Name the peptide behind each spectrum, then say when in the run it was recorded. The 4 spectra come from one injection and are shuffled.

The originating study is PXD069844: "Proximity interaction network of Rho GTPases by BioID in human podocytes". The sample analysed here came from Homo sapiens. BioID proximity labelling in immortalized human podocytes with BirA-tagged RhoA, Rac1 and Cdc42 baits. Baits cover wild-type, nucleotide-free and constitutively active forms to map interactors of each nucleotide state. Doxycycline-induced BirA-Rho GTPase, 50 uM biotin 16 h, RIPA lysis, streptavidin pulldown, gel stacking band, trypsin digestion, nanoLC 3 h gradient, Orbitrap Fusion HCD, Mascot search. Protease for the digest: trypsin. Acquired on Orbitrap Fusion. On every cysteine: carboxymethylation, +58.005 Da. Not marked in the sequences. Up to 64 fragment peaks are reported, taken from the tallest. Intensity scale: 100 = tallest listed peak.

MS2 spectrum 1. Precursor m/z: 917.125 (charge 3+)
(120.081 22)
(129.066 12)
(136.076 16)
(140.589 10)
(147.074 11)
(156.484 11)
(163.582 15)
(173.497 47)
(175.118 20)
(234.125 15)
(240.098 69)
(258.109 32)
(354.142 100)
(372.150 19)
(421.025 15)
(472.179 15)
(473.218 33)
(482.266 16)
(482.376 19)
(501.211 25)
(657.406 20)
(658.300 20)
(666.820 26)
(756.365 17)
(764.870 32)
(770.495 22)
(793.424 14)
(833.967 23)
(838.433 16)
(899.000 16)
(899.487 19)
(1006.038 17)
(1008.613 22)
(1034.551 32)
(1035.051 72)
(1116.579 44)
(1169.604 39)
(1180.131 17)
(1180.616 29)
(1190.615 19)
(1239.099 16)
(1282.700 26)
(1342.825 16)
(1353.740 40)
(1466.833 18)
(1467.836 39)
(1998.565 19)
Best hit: EQNFYGSQESIIALCTHLQQLIR
Confidence: confident
Assigned peaks: 120.081 is immonium F; 136.076 is immonium Y; 175.118 is y1; 240.098 is b2-H2O; 258.109 is b2; 354.142 is b3-H2O; 372.150 is b3; 501.211 is b4-H2O; 657.406 is y5; 770.495 is y6; 833.967 is y14(2+); 1006.038 is y17(2+); 1008.613 is y8; 1034.551 is y18(2+); 1035.051 is y18(2+) 13C; 1169.604 is y9; 1180.616 is y20-H2O(2+); 1282.700 is y10; 1353.740 is y11; 1466.833 is y12
Eluted at 148.0 min

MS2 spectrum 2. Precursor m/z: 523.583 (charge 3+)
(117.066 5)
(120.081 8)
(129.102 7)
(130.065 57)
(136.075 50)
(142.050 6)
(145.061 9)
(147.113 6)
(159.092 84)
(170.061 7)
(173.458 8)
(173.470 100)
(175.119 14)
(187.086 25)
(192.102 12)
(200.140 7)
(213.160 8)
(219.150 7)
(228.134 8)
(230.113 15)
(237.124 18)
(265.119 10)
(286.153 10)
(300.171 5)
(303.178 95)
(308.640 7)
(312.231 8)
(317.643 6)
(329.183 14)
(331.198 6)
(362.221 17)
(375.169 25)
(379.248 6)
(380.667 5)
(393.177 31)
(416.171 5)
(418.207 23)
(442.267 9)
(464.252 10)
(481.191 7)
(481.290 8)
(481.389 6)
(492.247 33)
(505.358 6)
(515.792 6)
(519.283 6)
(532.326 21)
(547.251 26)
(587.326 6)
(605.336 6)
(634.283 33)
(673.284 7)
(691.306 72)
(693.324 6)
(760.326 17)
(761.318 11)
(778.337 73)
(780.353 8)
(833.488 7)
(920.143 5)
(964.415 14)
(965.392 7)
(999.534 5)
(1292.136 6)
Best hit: YTQVLWSGSEDQR
Confidence: confident
Assigned peaks: 117.066 is SG-CO internal; 136.075 is immonium Y; 145.061 is SG internal; 159.092 is immonium W; 175.119 is y1; 200.140 is QV-CO internal; 213.160 is VL internal; 228.134 is QV internal; 230.113 is TQ internal; 237.124 is a2; 265.119 is b2; 286.153 is y2-NH3; 300.171 is LW internal; 303.178 is y2; 308.640 is y5-H2O(2+); 317.643 is y5(2+); 329.183 is TQV internal; 375.169 is b3-H2O; 380.667 is y7-H2O(2+); 393.177 is b3; 418.207 is y3; 442.267 is TQVL internal; 464.252 is a4; 492.247 is b4; 547.251 is y4; 587.326 is b5-H2O; 605.336 is b5; 634.283 is y5; 673.284 is y6-H2O; 691.306 is y6; 760.326 is y7-H2O; 761.318 is y7-NH3; 778.337 is y7; 964.415 is y8
Eluted at 82.1 min

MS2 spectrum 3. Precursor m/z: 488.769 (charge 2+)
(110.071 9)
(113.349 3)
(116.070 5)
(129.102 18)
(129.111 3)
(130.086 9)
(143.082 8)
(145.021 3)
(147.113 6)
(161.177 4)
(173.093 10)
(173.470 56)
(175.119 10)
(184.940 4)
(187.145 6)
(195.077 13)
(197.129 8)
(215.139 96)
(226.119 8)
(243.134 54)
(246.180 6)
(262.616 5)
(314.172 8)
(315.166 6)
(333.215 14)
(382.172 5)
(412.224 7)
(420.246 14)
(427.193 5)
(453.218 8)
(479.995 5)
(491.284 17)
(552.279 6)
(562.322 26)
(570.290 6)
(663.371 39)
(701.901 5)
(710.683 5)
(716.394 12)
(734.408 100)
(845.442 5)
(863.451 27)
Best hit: LEATAASSVK
Confidence: confident
Assigned peaks: 129.102 is y1-H2O; 130.086 is y1-NH3; 143.082 is AA internal; 147.113 is y1; 173.093 is AT internal; 215.139 is a2; 243.134 is b2; 246.180 is y2; 314.172 is b3; 315.166 is ATAA internal; 333.215 is y3; 420.246 is y4; 491.284 is y5; 562.322 is y6; 663.371 is y7; 716.394 is y8-H2O; 734.408 is y8; 845.442 is y9-H2O; 863.451 is y9
Eluted at 38.5 min

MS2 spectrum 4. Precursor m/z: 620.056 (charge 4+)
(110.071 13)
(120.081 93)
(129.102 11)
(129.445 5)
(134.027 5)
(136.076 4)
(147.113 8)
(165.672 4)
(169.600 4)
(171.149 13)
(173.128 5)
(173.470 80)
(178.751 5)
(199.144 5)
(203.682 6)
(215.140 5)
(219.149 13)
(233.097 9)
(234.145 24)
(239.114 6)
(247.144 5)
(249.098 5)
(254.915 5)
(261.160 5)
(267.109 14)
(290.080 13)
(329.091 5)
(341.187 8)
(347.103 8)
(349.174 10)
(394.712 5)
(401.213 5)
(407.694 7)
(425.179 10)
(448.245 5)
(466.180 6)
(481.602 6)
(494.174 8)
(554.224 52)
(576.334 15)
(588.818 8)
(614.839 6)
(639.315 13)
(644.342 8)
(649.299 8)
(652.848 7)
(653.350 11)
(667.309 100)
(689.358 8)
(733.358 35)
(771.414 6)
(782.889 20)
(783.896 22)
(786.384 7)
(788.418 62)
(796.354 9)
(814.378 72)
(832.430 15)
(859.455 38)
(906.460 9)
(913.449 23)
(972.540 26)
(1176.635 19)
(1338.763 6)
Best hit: HESAEIFVVCQGFLAPDKVDSK
Confidence: confident
Assigned peaks: 110.071 is immonium H; 120.081 is immonium F; 129.102 is y1-H2O; 147.113 is y1; 171.149 is VV-CO internal; 199.144 is VV internal; 219.149 is FV-CO internal; 234.145 is y2; 239.114 is a2; 247.144 is FV internal; 249.098 is b2-H2O; 261.160 is IF internal; 267.109 is b2; 290.080 is CQ internal; 347.103 is CQG internal; 349.174 is y3; 394.712 is y7(2+); 407.694 is b7(2+); 425.179 is b4; 448.245 is y4; 494.174 is CQGF internal; 554.224 is b5; 576.334 is y5; 588.818 is y11(2+); 639.315 is a6; 644.342 is y12-NH3(2+); 649.299 is b6-H2O; 652.848 is y12(2+); 653.350 is y12(2+) 13C; 667.309 is b6; 733.358 is y13(2+); 782.889 is y14(2+); 786.384 is a7; 788.418 is y7; 814.378 is b7; 832.430 is y15(2+); 859.455 is y8; 913.449 is b8; 972.540 is y9; 1176.635 is y11
Eluted at 111.1 min